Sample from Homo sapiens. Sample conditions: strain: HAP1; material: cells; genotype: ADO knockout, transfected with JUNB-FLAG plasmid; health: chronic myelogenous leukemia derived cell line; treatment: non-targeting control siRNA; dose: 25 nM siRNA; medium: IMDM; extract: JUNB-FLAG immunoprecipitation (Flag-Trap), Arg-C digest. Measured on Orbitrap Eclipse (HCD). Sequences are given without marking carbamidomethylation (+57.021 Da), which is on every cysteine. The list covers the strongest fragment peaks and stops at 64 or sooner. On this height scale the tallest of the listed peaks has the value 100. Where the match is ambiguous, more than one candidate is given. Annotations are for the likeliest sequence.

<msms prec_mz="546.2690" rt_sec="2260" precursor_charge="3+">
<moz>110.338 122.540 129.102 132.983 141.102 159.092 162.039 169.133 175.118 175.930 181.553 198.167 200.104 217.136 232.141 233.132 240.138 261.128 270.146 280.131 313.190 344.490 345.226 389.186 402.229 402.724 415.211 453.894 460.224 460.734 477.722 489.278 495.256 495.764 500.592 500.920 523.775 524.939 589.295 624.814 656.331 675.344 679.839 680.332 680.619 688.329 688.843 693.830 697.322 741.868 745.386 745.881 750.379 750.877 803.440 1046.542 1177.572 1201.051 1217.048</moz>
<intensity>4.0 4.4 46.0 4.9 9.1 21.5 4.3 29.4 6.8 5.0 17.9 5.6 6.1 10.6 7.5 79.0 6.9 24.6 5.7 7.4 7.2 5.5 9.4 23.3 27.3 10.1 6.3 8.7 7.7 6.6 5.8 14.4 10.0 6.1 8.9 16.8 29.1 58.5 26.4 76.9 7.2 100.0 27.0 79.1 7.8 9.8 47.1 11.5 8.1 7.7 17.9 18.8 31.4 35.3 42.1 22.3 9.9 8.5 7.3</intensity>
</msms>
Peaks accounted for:
m/z 175.118: y1
m/z 232.141: y2
m/z 345.226: y3
m/z 489.278: y5
m/z 675.344: y7
m/z 803.440: y8
m/z 1046.542: y10
m/z 523.775: y10^2+
m/z 1177.572: y11
m/z 589.295: y11^2+
m/z 624.814: y12^2+
m/z 688.843: y13^2+
m/z 745.386: y14^2+
m/z 261.128: b2
m/z 389.186: b3
m/z 460.224: b4
m/z 679.839: y13-H2O^2+
m/z 680.332: y13-NH3^2+
m/z 233.132: a2
m/z 524.939: p-CH4SO^3+
m/z 200.104: int(QA)
m/z 313.190: int(LQA)
m/z 159.092: imm W
Top hit: M(+15.99)LQAMGWKEGSGLGR 99%
Modifications: oxidation on M1 | Formula: C69H113N21O21S2 | Source protein: RNA-binding protein 10 (RBM10, P98175) | Residues: 865-879 | Taxon: Homo sapiens | Order not shown by the fragments: G6-W7, E9-G10, S11-G12